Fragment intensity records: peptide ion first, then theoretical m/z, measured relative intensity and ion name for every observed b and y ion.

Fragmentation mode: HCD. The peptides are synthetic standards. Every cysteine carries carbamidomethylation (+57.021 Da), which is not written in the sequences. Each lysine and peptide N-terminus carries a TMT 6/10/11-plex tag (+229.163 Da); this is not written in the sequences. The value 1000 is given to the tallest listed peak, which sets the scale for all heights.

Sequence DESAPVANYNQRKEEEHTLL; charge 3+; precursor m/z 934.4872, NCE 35
• 345.197 (765) b1
• 474.240 (574) b2
• 483.293 (147) y4
• 561.272 (632) b3
• 632.309 (1000) b4
• 729.362 (118) b5
• 787.892 (103) b12^2+
• 828.430 (397) b6
• 899.467 (397) b7
• 1013.510 (324) b8
• 1031.042 (206) b14^2+
• 1085.576 (353) y16^2+
• 1095.563 (162) b15^2+
• 1121.095 (118) y17^2+
• 1160.084 (221) b16^2+
• 1164.611 (206) y18^2+
• 1229.132 (191) y19^2+

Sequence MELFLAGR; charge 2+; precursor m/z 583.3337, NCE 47
• 175.119 (540) y1
• 232.140 (130) y2
• 303.178 (130) y3
• 361.211 (270) b1
• 416.262 (100) y4
• 490.253 (1000) b2
• 563.330 (100) y5
• 603.337 (930) b3
• 676.414 (180) y6
• 750.406 (510) b4
• 805.457 (80) y7
• 863.490 (70) b5
• 934.527 (10) b6

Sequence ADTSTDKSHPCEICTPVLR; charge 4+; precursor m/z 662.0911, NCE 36
• 175.119 (310) y1
• 242.666 (17) y4^2+
• 288.203 (52) y2
• 301.207 (52) b1
• 416.234 (121) b2
• 467.917 (69) b9^3+
• 484.324 (241) y4
• 553.612 (86) b11^3+
• 574.284 (52) y9^2+
• 585.372 (138) y5
• 589.327 (224) b7^2+
• 596.626 (172) b12^3+
• 604.314 (34) b4
• 609.325 (69) y13^3+
• 622.810 (345) y10^2+
• 632.843 (448) b8^2+
• 634.321 (69) b13^3+
• 687.664 (34) b14^3+
• 701.372 (1000) b9^2+
• 745.403 (500) y6
• 820.389 (190) b6
• 858.487 (293) y7
• 987.529 (328) y8
• 1147.560 (224) y9
• 1244.613 (241) y10

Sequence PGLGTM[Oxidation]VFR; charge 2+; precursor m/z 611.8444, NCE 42
• 175.119 (1000) y1
• 322.187 (185) y2
• 327.223 (22) b1
• 384.244 (315) b2
• 421.256 (163) y3
• 497.328 (283) b3
• 554.350 (261) b4
• 655.398 (435) b5
• 802.433 (130) b6
• 896.466 (11) y8
• 901.501 (33) b7

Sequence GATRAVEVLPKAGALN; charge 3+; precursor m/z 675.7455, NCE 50
• 133.061 (330) y1
• 246.145 (80) y2
• 287.192 (230) b1
• 308.192 (360) b4^2+
• 343.711 (80) b5^2+
• 358.229 (400) b2
• 393.245 (110) b6^2+
• 457.766 (1000) b7^2+
• 459.276 (260) b3
• 507.301 (230) b8^2+
• 563.843 (140) b9^2+
• 612.369 (50) b10^2+
• 615.378 (90) b4
• 620.877 (30) y10^2+
• 686.415 (30) b5
• 785.483 (60) b6
• 802.498 (20) y6
• 899.551 (60) y7
• 914.526 (320) b7
• 1013.594 (100) b8
• 1126.678 (60) b9
• 1223.731 (20) b10
• 1240.746 (120) y10

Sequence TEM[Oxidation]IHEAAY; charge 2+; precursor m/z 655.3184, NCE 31
• 182.081 (40) y1
• 253.118 (50) y2
• 331.218 (10) b1
• 429.223 (480) b5^2+
• 453.198 (10) y4
• 460.260 (30) b2
• 493.744 (1000) b6^2+
• 529.263 (880) b7^2+
• 564.781 (410) b8^2+
• 590.257 (50) y5
• 607.296 (140) b3
• 720.380 (280) b4
• 857.439 (70) b5
• 986.481 (10) b6

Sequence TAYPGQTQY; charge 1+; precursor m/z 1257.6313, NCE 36
• 310.140 (10) y2
• 331.218 (390) b1
• 402.255 (1000) b2
• 411.187 (10) y3
• 565.318 (660) b3
• 662.371 (30) b4
• 693.320 (100) y6
• 719.393 (80) b5
• 847.451 (100) b6
• 856.384 (20) y7
• 948.499 (30) b7
• 1076.557 (10) b8

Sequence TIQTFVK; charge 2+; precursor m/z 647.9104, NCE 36
• 331.218 (970) b1
• 376.276 (1000) y1
• 444.302 (600) b2
• 475.344 (450) y2
• 572.361 (550) b3
• 622.413 (450) y3
• 673.408 (370) b4
• 723.460 (550) y4
• 820.477 (370) b5
• 851.519 (420) y5
• 919.545 (290) b6
• 964.603 (340) y6

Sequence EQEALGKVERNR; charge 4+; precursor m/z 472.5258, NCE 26
• 175.119 (67) y1
• 223.135 (133) y3^2+
• 359.213 (67) b1
• 424.596 (1000) y9^3+
• 487.271 (200) b2
• 510.297 (133) y11^3+
• 544.330 (333) y7^2+
• 571.661 (267) b11^3+
• 600.872 (267) y8^2+
• 616.314 (667) b3
• 636.391 (67) y9^2+
• 687.351 (333) b4
• 721.916 (133) b9^2+

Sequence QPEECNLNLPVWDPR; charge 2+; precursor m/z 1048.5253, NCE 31
• 175.119 (50) y1
• 272.172 (1000) y2
• 358.229 (200) b1
• 584.324 (10) b3
• 713.367 (10) b4
• 769.399 (50) y6
• 869.914 (10) y14^2+
• 882.483 (10) y7
• 1100.524 (30) b7
• 1214.567 (50) b8
• 1327.651 (110) b9
• 1738.822 (60) y14
• 1824.879 (190) b13

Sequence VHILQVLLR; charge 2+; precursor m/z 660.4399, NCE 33
• 175.119 (820) y1
• 288.203 (60) y2
• 329.239 (1000) b1
• 346.736 (40) b4^2+
• 401.287 (50) y3
• 410.766 (680) b5^2+
• 460.300 (650) b6^2+
• 466.298 (400) b2
• 496.324 (310) y8^2+
• 500.355 (40) y4
• 516.842 (150) b7^2+
• 573.384 (50) b8^2+
• 579.382 (270) b3
• 628.414 (680) y5
• 692.466 (210) b4
• 741.498 (370) y6
• 820.524 (190) b5
• 854.582 (310) y7
• 919.593 (160) b6
• 991.641 (900) y8
• 1032.677 (130) b7
• 1145.761 (90) b8